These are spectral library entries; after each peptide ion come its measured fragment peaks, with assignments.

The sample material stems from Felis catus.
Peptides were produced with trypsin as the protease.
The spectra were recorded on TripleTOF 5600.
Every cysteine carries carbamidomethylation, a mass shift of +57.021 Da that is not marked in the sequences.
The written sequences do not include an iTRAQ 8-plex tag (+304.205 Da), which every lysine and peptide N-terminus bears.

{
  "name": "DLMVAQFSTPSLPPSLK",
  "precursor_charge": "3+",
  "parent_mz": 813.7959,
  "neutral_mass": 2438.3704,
  "peaks": [[133.042,19.8],[136.077,17.4],[143.104,14.9],[145.105,15.7],[159.092,59.5],[185.095,11.1],[200.103,10.1],[201.184,24.5],[203.186,21.5],[205.185,12.6],[219.193,19.7],[221.197,11.0],[223.203,19.7],[240.096,14.4],[244.090,20.5],[280.113,21.4],[305.211,12.6,"whole tag"],[392.240,14.2,"a1"],[403.235,11.0],[420.236,15.9,"b1"],[451.313,76.3,"y1"],[451.337,12.0],[506.284,45.5],[533.325,16.7,"b2"],[564.385,30.2],[564.414,19.1],[591.356,15.8],[591.376,16.5],[619.348,23.8],[619.373,100.0],[651.446,11.8,"y3"],[664.357,46.8,"b3"],[664.375,28.7],[679.429,22.6],[688.390,12.6],[748.476,11.2,"y4"],[748.504,14.1],[763.416,19.8],[763.443,24.7,"b4"],[777.450,17.4],[805.422,10.2],[805.443,46.9],[805.465,40.4],[834.467,24.2,"b5"],[842.476,27.0],[845.513,17.6],[845.538,19.9,"y5"],[845.542,54.0],[851.335,14.9],[886.482,10.7],[904.506,38.1],[904.526,14.9],[904.536,18.2],[962.490,11.8],[962.519,10.3,"b6"],[962.546,14.2],[975.530,19.7],[975.570,13.4],[989.572,12.6],[1109.607,12.2,"b7"],[1142.723,11.2,"y8"],[1147.579,14.9],[1147.623,16.5],[1289.694,13.4]]
}
How sure: very strong

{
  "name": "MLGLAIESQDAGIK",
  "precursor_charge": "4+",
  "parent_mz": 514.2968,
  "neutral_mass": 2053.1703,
  "peaks": [[129.101,8.0],[130.086,8.3],[136.072,8.9],[139.086,12.5],[141.092,7.1],[143.098,10.7],[143.116,12.5],[145.102,8.0],[149.115,13.5],[153.109,9.8],[157.137,7.1],[159.077,7.1],[185.130,9.8],[201.182,28.7],[203.185,13.4],[205.192,16.9],[216.103,7.1],[219.190,15.2],[219.202,15.3],[221.197,17.2],[223.198,14.4],[242.145,7.1],[244.092,8.9,"int DAG"],[257.094,10.9],[293.213,8.0],[305.210,26.9,"whole tag"],[305.229,9.8],[331.129,10.7],[404.274,14.5],[408.259,8.0,"a1"],[418.303,9.0],[436.252,72.9,"b1"],[440.275,10.1],[442.166,8.9],[450.307,8.7],[451.319,100.0,"y1"],[452.305,8.9],[468.267,15.9],[545.306,8.3],[548.371,7.6],[549.334,13.4,"b2"],[549.358,8.0],[552.373,8.3],[564.399,13.4,"y2"],[606.332,20.8],[606.357,36.1,"b3"],[606.375,16.1],[619.373,9.8],[621.417,19.9,"y3"],[621.443,8.9],[691.447,18.3],[692.478,8.5],[696.414,8.9],[699.432,8.3],[719.426,37.7],[719.460,15.3],[732.445,13.6],[790.457,24.3,"y5-NH3"],[790.490,26.0,"b5"],[791.472,9.4],[807.500,8.3,"y5"],[903.524,7.4],[903.587,13.6],[1032.620,12.7,"b7"]]
}
How sure: very strong

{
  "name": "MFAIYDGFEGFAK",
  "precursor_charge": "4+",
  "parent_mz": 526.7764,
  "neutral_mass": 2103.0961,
  "peaks": [[103.057,16.1],[129.103,12.1],[133.044,16.1],[136.077,55.4,"imm(Y)"],[139.088,16.1],[141.099,16.2],[143.102,27.2],[145.109,26.9],[147.109,24.3],[149.118,14.7],[153.108,14.7],[157.097,12.1],[158.085,10.8],[177.103,28.2],[183.152,10.7],[186.094,9.4],[188.152,9.4],[191.121,12.1],[199.185,9.4],[201.183,48.7],[203.182,29.6],[203.194,10.7],[205.192,28.5],[215.120,10.7],[219.194,33.6],[221.193,14.8],[223.200,12.1],[279.099,21.5],[289.103,22.2],[305.208,35.4],[336.118,14.7,"int YDG"],[376.261,11.1],[388.243,20.1],[406.249,29.5],[408.259,22.8,"a1"],[418.299,11.5],[435.259,12.1],[436.255,100.0,"b1"],[451.320,82.7,"y1"],[451.348,12.1],[452.301,29.9],[507.325,10.7],[522.350,41.9,"y2"],[535.318,12.1],[538.351,9.9],[553.323,27.3],[555.312,20.1],[583.318,79.5,"b2"],[598.379,13.4],[598.404,18.9],[599.381,17.5],[618.327,10.1],[626.390,10.7],[654.354,93.5,"b3"],[654.399,10.7],[712.380,11.4],[726.450,12.1,"y4"],[739.442,10.7],[750.400,9.4],[767.424,13.4],[767.461,24.9],[841.407,24.1],[954.484,20.1],[1102.566,13.4,"b7"]]
}
How sure: very strong